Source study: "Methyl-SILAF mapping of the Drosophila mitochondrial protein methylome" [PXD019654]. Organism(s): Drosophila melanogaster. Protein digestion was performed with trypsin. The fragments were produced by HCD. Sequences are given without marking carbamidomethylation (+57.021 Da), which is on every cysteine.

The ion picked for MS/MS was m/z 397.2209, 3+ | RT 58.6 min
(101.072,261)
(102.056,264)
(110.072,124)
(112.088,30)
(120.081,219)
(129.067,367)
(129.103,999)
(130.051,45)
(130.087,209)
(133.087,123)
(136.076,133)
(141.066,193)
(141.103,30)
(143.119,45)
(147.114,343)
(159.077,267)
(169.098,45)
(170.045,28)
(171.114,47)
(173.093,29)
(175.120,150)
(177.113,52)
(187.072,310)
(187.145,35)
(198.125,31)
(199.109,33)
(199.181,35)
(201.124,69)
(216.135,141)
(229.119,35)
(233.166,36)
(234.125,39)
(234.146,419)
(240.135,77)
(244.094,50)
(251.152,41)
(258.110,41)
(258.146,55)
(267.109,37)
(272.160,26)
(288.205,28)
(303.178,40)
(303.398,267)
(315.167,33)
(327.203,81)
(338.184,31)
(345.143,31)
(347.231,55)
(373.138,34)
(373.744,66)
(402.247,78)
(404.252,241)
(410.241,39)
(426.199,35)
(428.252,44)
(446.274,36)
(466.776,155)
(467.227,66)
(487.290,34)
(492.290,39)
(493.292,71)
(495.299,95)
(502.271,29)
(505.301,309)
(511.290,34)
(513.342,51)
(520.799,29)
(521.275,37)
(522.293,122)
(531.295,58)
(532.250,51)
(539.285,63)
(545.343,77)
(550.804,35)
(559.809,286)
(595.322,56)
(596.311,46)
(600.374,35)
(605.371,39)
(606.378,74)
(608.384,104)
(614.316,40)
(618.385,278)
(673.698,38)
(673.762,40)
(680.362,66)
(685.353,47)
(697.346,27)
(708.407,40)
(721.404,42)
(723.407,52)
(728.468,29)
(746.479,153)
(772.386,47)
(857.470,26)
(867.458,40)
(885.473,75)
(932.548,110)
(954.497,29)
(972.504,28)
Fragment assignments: 101.072 (a2); 102.056 (immonium E); 129.067 (b2); 129.103 (y1-H2O); 130.087 (y1-NH3); 147.114 (y1); 216.135 (y2-H2O); 234.146 (y2); 240.135 (int. GLS-H2O); 244.094 (int. GEG); 258.110 (b3); 258.146 (int. GLS); 272.160 (int. LTG); 315.167 (int. GEK); 347.231 (y3); 373.138 (int. GEGE); 373.744 (y7++); 404.252 (y4); 428.252 (int. GEKL); 466.776 (y9++); 487.290 (y5-H2O); 505.301 (y5); 522.293 (y10-H2O++); 531.295 (y10++); 550.804 (y11-H2O++); 559.809 (y11++); 600.374 (y6-H2O); 618.385 (y6); 685.353 (b7); 728.468 (y7-H2O); 746.479 (y7); 932.548 (y9)
Assignment: AGEGEKLTGLSK
Chance of being right: 0.99
Other contenders: nothing close
Chemical formula: C50H88N14O19
Precursor error: +4.9 ppm
Bonds covered: 10 of 11
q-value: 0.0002
Species: Drosophila melanogaster
Precursor neutral mass: 1188.641 Da
Order not fixed by the main ion series: G4-E5